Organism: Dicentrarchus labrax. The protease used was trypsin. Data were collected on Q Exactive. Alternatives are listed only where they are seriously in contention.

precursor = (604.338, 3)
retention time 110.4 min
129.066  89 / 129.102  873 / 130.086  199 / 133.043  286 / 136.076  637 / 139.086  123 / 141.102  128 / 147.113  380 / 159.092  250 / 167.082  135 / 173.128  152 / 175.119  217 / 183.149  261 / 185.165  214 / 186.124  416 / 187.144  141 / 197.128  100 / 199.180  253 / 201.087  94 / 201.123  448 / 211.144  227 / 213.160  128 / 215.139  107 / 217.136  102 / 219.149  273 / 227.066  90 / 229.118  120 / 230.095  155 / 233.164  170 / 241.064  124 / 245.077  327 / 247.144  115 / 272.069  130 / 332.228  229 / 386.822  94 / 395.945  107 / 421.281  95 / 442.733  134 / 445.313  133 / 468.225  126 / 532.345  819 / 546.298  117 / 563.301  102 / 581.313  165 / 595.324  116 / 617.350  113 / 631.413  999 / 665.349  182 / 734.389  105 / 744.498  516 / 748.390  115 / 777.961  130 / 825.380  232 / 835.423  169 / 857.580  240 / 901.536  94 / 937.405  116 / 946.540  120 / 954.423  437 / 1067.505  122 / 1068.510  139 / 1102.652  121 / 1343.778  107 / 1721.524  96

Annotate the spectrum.
y6	631.413
y1-H2O	129.102
y5	532.345
y7	744.498
b8	954.423
y1	147.113
a1	133.043
y8	857.580
b7	825.380
y3	332.228
y1-NH3	130.086
internal PPLLED	665.349
b5	581.313
a2	230.095
b9 13C	1068.510
y4	445.313
b4	468.225
b9	1067.505
y12	1343.778
b5-H2O	563.301
internal PPLL	421.281

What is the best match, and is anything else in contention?
1. C(cam)PPLLEDELLVSIGKK (fairly high)

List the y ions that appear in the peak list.
y1, y3, y4, y5, y6, y7, y8 and y12.